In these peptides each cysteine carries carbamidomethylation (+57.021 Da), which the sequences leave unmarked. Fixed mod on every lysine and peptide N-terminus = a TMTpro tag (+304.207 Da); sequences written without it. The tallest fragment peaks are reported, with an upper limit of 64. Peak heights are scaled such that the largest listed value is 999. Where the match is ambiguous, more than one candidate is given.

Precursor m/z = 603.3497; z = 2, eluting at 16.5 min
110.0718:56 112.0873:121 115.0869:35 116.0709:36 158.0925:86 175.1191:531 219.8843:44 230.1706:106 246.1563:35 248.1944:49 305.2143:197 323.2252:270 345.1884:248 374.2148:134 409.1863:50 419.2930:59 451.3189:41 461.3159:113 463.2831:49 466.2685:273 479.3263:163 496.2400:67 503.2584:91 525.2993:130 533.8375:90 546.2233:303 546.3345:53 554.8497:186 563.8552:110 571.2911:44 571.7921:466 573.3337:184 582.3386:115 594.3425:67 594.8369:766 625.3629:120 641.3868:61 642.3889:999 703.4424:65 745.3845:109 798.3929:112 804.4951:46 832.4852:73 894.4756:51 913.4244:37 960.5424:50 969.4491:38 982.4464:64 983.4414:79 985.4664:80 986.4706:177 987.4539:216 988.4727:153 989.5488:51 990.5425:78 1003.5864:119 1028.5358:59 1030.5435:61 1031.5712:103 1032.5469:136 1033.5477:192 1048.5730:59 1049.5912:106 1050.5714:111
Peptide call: RLEEQAR (probable)
Chemical formula: C44[13C]7H89N15[15N]2O16; Calculated mass: 1204.6849 Da; Error: -0.0 ppm; Intensity explained: 28%; Source protein: NAD-dependent malic enzyme 1, mitochondrial (NAD-ME1, Q9SIU0); Organism: Arabidopsis thaliana; Measured neutral mass: 1204.685 Da; Residues whose order the peaks leave open: L2-E3
Explained peaks: 175.1191 = y1, 246.1563 = y2, 374.2148 = y3, 503.2584 = y4, 745.3845 = y6, 461.3159 = b1, 703.4424 = b3, 832.4852 = b4, 960.5424 = b5, 158.0925 = y1-NH3, 804.4951 = a4, 594.3425 = precursor-H2O++, 594.8369 = precursor-NH3++, 112.0873 = immonium R-NH3, 305.2143 = intact tag

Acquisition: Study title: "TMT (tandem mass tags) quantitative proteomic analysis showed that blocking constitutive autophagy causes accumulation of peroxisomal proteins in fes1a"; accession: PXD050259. Sample organism: Arabidopsis thaliana. Sample conditions: material: seedlings; medium: MS solid medium. Protein cleavage by trypsin. Fragment spectra were generated by HCD and measured on Q Exactive HF.